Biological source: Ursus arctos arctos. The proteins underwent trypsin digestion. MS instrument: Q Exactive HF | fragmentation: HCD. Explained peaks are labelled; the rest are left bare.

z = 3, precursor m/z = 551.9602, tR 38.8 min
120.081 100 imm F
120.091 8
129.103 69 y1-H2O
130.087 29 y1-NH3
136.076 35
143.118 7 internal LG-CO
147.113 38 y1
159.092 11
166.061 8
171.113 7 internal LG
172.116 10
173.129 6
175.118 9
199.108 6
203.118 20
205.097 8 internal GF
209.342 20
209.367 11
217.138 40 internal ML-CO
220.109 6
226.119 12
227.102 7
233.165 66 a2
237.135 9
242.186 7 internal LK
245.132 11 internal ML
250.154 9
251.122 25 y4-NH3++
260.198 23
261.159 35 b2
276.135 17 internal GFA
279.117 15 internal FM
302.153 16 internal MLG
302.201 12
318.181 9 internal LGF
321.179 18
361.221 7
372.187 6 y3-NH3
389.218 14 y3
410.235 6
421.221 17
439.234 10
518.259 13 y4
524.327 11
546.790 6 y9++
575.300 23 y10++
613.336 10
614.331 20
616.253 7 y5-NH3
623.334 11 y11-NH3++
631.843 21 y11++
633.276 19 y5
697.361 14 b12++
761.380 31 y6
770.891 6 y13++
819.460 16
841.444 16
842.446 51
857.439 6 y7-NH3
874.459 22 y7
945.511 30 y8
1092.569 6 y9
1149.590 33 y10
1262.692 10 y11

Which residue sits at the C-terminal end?
That is lysine (K).

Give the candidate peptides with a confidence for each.
IFMLGFALKDEQNK, 0.99

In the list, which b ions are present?
b2 and b12.